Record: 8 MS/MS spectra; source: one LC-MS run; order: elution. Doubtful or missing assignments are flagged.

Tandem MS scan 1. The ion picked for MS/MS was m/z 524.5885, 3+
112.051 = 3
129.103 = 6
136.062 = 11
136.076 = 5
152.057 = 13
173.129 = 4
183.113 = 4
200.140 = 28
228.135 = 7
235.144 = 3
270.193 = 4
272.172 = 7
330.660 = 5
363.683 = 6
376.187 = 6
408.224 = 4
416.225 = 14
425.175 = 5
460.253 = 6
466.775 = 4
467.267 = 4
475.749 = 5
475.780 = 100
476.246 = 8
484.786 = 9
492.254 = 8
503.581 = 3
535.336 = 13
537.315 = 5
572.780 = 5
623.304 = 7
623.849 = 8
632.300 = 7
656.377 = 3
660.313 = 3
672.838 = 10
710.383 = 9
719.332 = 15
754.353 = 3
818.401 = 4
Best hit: VYKS(ph)PVVSGDTSPR (0.90)
Mods: phosphorylation on S4
Molecular formula: C65H107N18O25P
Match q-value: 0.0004
Protein: Microtubule-associated protein tau (MAPT, P10636)
Assigned peaks: 136.08: Imm-Y | 235.14: a2 | 272.17: y2 | 460.25: y4 | 632.30: y6 | 656.38: b6-H3PO4 | 719.33: y7 | 754.35: b6 | 818.40: y8

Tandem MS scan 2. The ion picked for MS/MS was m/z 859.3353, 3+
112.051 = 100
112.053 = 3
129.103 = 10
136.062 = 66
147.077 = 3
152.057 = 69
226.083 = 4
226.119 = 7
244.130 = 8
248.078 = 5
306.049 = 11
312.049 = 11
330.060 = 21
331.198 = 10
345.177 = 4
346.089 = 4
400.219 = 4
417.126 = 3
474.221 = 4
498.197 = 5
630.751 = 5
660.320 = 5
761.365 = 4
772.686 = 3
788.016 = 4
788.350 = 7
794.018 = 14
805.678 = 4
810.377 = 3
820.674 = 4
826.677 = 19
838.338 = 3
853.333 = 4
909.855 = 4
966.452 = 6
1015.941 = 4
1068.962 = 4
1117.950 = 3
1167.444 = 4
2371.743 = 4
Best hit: DKTESVTSGPM(ox)S(ph)PEGS(ph)PSKS(ph)PSK (0.60); alternatively DKTESVTS(ph)GPM(ox)SPEGS(ph)PSKS(ph)PSK (0.20)
The doubt is over which residue is modified.
Assigned peaks, taking the likeliest candidate: 129.10: y1-H2O | 226.12: b2-H2O | 244.13: b2 | 331.20: y3 | 345.18: b3 | 400.22: y4-H3PO4 | 474.22: b4 | 498.20: y4 | 630.75: y11++ | 660.32: b6 | 761.37: b7 | 810.38: y7 | 826.68: precursor-H3PO4+++ | 853.33: precursor-H2O+++ | 909.86: y17-H3PO4++ | 1117.95: y21-H3PO4++

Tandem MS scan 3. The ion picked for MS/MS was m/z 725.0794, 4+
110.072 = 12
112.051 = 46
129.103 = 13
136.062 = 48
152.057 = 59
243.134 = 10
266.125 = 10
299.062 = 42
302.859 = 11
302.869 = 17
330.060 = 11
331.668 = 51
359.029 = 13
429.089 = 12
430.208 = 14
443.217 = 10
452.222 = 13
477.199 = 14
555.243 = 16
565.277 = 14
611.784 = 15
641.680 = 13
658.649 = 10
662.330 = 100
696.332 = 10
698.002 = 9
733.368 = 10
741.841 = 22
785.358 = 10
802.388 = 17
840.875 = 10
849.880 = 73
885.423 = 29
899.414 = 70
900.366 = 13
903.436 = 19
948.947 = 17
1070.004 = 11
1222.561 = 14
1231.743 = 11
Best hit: HQEAYGSAQHLPYSEVVTS(ph)APGTMTR (0.90)
Mods: phosphorylation on S19
Molecular formula: C121H186N35O44PS
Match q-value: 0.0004
Protein: UPF0606 protein KIAA1549L (KIAA1549L, Q6ZVL6)
Assigned peaks: 110.07: Imm-H | 266.13: b2 | 331.67: y6++ | 452.22: y9-H3PO4++ | 477.20: int. PYSE | 555.24: b10++ | 565.28: y5 | 611.78: b11++ | 662.33: y6 | 733.37: y7 | 741.84: b13++ | 785.36: b14++ | 802.39: y8-H3PO4 | 840.88: b15-H2O++ | 849.88: b15++ | 899.41: b16++ | 900.37: y8 | 903.44: y9-H3PO4 | 948.95: b17++ | 1222.56: b11

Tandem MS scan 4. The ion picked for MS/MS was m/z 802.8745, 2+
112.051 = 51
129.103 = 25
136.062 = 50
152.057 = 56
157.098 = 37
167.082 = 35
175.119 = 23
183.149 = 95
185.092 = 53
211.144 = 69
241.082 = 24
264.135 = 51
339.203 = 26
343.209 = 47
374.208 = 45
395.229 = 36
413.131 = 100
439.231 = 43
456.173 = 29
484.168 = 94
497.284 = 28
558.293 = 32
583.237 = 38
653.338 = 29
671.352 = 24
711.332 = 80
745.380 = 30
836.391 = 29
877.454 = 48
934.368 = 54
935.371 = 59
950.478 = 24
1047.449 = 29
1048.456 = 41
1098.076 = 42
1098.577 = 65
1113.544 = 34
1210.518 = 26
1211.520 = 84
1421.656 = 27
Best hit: PSPIYISSYSS(ph)PAR (0.60); alternatively PSPIYISSYS(ph)SPAR (0.15); alternatively PSPIYISS(ph)YSSPAR (0.05)
The doubt is over which residue is modified.
Assigned peaks, taking the likeliest candidate: 157.10: a2 | 167.08: b2-H2O | 175.12: y1 | 185.09: b2 | 264.14: b3-H2O | 343.21: y3 | 374.21: int. PIY | 395.23: b4 | 558.29: b5 | 836.39: y8-H3PO4 | 934.37: y8 | 935.37: y8 iso1 | 1047.45: y9 | 1210.52: y10

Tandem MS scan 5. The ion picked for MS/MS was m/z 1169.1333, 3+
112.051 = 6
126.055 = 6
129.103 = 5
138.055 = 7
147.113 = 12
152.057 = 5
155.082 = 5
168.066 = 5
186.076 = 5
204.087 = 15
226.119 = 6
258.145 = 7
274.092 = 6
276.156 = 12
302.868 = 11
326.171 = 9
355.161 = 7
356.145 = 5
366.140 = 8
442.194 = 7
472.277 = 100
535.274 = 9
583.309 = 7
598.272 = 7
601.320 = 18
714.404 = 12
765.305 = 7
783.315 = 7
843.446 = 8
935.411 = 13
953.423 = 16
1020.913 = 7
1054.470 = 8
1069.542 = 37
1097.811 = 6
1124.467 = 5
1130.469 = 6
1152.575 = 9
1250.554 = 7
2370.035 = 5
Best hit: GPAESPDEGITTT(ph)EGEGEC(cam)EQT(ph)PEELEPVEK as its M+1 isotope (0.60); alternatively GPAESPDEGITT(ph)TEGEGEC(cam)EQT(ph)PEELEPVEK as its M+1 isotope (0.35)
The doubt is over which residue is modified.
Protein: Microtubule-associated protein 1B (MAP1B, P46821)
Assigned peaks, taking the likeliest candidate: 129.10: y1-H2O | 147.11: y1 | 155.08: b2 | 226.12: b3 | 258.15: y2-H2O | 276.16: y2 | 326.17: int. EPV | 355.16: b4 | 356.15: int. PEE | 442.19: b5 | 472.28: y4 | 535.27: y9++ | 583.31: y5-H2O | 598.27: int. PEELE | 601.32: y5 | 714.40: y6 | 765.31: b8-H2O | 783.32: b8 | 843.45: y7 | 935.41: b10-H2O | 953.42: b10 | 1054.47: b11 | 1069.54: y9 | 1152.58: y10-H3PO4 | 1250.55: y10

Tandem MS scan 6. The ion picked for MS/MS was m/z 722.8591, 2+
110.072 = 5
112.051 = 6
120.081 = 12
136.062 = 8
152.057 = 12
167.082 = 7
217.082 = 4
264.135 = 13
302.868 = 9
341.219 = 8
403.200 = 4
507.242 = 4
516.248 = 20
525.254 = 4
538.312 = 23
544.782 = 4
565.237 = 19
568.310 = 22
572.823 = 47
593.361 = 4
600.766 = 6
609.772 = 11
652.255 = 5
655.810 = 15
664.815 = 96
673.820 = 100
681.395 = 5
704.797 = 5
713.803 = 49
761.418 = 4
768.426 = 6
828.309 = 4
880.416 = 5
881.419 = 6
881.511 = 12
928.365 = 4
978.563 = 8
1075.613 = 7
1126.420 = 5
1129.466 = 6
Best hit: TTS(ph)PPLSIPTTHL (0.90); alternatively T(ph)TSPPLSIPTTHL (0.05)
The doubt is over which residue is modified.
Mods: phosphorylation on S3
Molecular formula: C61H102N15O23P
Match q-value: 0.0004
Protein: Rho GTPase-activating protein 21 (ARHGAP21, Q5T5U3)
Assigned peaks, taking the likeliest candidate: 110.07: Imm-H | 538.31: y10++ | 568.31: y5 | 572.82: y11-H3PO4++ | 681.40: y6 | 768.43: y7 | 881.51: y8 | 978.56: y9 | 1075.61: y10

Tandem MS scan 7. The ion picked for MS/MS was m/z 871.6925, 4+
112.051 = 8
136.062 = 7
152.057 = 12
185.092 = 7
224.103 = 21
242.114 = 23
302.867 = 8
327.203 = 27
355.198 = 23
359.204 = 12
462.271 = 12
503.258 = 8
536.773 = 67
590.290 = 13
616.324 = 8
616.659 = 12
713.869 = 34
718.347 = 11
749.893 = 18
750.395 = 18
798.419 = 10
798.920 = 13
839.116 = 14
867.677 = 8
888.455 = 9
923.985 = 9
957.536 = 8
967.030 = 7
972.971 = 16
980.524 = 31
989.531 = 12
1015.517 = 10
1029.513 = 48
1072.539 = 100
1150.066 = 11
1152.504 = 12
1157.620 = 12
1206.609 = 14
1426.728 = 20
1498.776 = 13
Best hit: RLN(deam)NLSPAPHLAS(ph)GSPPPGLPSGLPSGLQSGSPSR (0.50); alternatively RLNN(deam)LSPAPHLAS(ph)GSPPPGLPSGLPSGLQSGSPSR (0.40)
Protein: SRC kinase signaling inhibitor 1 (SRCIN1, Q9C0H9)
Assigned peaks, taking the likeliest candidate: 185.09: int. SP | 224.10: int. GSP-H2O | 242.11: int. GSP | 355.20: int. GLPS | 359.20: y3 | 462.27: int. PPPGL | 503.26: y5 | 536.77: y11++ | 590.29: y6 | 713.87: y15++ | 718.35: y7 | 749.89: b15-H3PO4++ | 750.40: b15-H3PO4++ iso1 | 798.42: b16-H3PO4++ | 798.92: y17++ | 888.46: y9 | 923.99: b19-H3PO4++ | 972.97: b19++ | 980.52: b20-H3PO4++ | 1029.51: b20++ | 1072.54: y11 | 1150.07: b23++ | 1157.62: b24-H3PO4++ | 1206.61: b24++ | 1426.73: y15 | 1498.78: b15-H3PO4

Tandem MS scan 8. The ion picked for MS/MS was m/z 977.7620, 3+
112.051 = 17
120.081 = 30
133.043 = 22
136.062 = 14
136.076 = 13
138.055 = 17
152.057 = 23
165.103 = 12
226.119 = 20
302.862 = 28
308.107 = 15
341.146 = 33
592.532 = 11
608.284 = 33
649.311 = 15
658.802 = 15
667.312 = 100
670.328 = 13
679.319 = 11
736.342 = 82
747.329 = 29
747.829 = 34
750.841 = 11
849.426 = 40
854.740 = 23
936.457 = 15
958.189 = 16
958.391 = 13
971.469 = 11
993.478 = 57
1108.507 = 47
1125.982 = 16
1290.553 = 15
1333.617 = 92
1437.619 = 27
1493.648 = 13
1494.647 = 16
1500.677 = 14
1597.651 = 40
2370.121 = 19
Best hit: DSS(ph)PPGPRPTAFFC(cam)PQDGSLGAGSSAMR as its M+1 isotope (0.60); alternatively DS(ph)SPPGPRPTAFFC(cam)PQDGSLGAGSSAMR as its M+1 isotope (0.25); alternatively DSSPPGPRPT(ph)AFFC(cam)PQDGSLGAGSSAMR as its M+1 isotope (0.05)
The doubt is over which residue is modified.
Protein: G protein-regulated inducer of neurite outgrowth 1 (GPRIN1, Q7Z2K8)
Assigned peaks, taking the likeliest candidate: 120.08: Imm-F | 133.04: Imm-C(cam) | 226.12: int. PQ | 308.11: int. FC(cam) | 341.15: int. PQD | 608.28: y6 | 658.80: y14-NH3++ | 667.31: y14++ | 670.33: b13-H3PO4++ | 679.32: y7 | 736.34: y8 | 747.33: y15++ | 747.83: y15++ iso1 | 849.43: y9 | 936.46: y10 | 993.48: y11 | 1108.51: y12 | 1290.55: b12 | 1333.62: y14 | 1437.62: b13 | 1493.65: y15 | 1494.65: y15 iso1 | 1597.65: b14

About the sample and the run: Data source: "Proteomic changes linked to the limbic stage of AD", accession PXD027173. Source organism: Homo sapiens. Postmortem brain regions affected in the limbic stage of Alzheimer's disease (Braak III-IV) were compared with control brains by global proteomics, acetylation stoichiometry and phosphoproteomics. The regions are total hippocampus, CA1, entorhinal cortex and perirhinal cortex. Only 7 runs are deposited here, all from Alzheimer's disease tissue, mostly phosphoproteome runs. Conditions of this sample: material: brain tissue, entorhinal cortex; clinical group: Alzheimer's disease (Braak stage III-IV); extract: Fe(III)-IMAC phosphopeptide enrichment. Protease used: trypsin. The spectra come from Q Exactive HF, and fragmentation was by HCD.